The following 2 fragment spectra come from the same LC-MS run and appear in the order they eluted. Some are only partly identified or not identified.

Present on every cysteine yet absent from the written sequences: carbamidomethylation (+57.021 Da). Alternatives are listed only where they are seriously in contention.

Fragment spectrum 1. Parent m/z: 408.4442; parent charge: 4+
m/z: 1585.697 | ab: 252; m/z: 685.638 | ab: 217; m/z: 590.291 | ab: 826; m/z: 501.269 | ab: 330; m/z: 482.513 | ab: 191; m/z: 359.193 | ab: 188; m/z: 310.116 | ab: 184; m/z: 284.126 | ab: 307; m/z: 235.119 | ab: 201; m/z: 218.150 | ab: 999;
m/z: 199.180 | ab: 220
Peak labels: 218.15 -> y2, 501.27 -> y5, 284.13 -> int(PAD), 310.12 -> int(GDH)
Assignment: IGDHM(+15.99)DIGM(+15.99)KPADAK
How sure: uncertain, 60%
Close rivals: none in contention

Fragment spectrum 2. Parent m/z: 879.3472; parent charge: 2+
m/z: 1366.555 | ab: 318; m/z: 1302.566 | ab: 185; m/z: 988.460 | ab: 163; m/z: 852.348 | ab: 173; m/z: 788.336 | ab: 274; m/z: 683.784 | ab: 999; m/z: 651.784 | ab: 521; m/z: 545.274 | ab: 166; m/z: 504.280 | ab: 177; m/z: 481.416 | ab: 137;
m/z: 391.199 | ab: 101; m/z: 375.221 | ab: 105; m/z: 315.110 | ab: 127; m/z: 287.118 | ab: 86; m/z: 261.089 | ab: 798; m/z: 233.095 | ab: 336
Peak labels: 545.27 -> y5, 852.35 -> y7, 1366.56 -> y12, 683.78 -> y12 2+, 261.09 -> b2, 988.46 -> y9-CH4SO, 1302.57 -> y12-CH4SO, 651.78 -> y12-CH4SO 2+, 233.10 -> a2, 315.11 -> int(PGC)
Assignment: MEMPGCSLCM(+15.99)GNQAR
How sure: probable, 90%
Close rivals: none in contention
Modifications: oxidation on M10
Chemical formula: C66H112N22O24S5
Error: -1.4 ppm
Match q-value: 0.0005
Species: Pseudomonas aeruginosa

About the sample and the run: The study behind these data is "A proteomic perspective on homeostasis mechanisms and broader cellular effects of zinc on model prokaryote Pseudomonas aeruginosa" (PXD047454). The material is from Pseudomonas aeruginosa PAO1. Sample details: material: cells; medium: M9 minimal medium; time: 16 h (mid-log phase). Protease used: trypsin. For these measurements the instrument was Q Exactive.